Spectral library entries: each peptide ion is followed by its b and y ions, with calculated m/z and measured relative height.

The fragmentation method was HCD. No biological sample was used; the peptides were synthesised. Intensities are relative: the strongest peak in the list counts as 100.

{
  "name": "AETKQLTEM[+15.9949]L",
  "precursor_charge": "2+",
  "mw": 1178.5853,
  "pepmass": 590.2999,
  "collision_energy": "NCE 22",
  "data": {"132.102": [4, "y1"], "201.087": [39, "b2"], "279.137": [70, "y2"], "302.135": [8, "b3"], "408.180": [30, "y3"], "430.230": [7, "b4"], "451.235": [14, "b8^2"], "490.260": [17, "y8^2"], "509.228": [53, "y4"], "524.753": [79, "b9^2"], "554.781": [3, "y9^2"], "558.288": [100, "b5"], "622.312": [8, "y5"], "671.372": [65, "b6"], "750.370": [14, "y6"], "772.420": [34, "b7"], "878.465": [13, "y7"], "901.463": [63, "b8"], "979.513": [65, "y8"], "1048.498": [17, "b9"]}
}

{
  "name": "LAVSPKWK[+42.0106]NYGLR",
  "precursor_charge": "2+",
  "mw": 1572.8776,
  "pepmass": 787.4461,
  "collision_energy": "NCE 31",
  "data": {"175.119": [8, "y1"], "185.128": [34, "b2"], "284.197": [18, "b3"], "345.224": [8, "y3"], "371.229": [8, "b4"], "508.288": [3, "y4"], "553.809": [20, "y8^2"], "602.335": [100, "y9^2"], "622.331": [12, "y5"], "645.851": [47, "y10^2"], "695.385": [19, "y11^2"], "730.904": [21, "y12^2"], "792.436": [31, "y6"], "978.516": [57, "y7"], "1106.611": [16, "y8"], "1203.663": [88, "y9"], "1290.695": [39, "y10"], "1389.764": [9, "y11"]}
}

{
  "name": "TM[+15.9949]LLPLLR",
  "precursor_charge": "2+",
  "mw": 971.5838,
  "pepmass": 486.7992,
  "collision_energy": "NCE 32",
  "data": {"175.119": [11, "y1"], "249.090": [57, "b2"], "249.674": [2, "y4^2"], "288.203": [3, "y2"], "362.174": [38, "b3"], "401.287": [2, "y3"], "436.275": [2, "y7^2"], "475.258": [3, "b4"], "498.340": [100, "y4"], "611.424": [41, "y5"], "724.508": [99, "y6"], "871.543": [3, "y7"]}
}

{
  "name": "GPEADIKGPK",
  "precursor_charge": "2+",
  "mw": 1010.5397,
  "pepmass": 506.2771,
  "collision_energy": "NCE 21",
  "data": {"155.081": [51, "b2"], "244.166": [5, "y2"], "284.124": [59, "b3"], "301.187": [52, "y3"], "355.161": [25, "b4"], "429.240": [23, "y8^2"], "470.188": [25, "b5"], "477.766": [46, "y9^2"], "542.366": [41, "y5"], "583.272": [30, "b6"], "657.393": [58, "y6"], "711.367": [9, "b7"], "728.430": [100, "y7"], "768.389": [8, "b8"], "857.473": [80, "y8"]}
}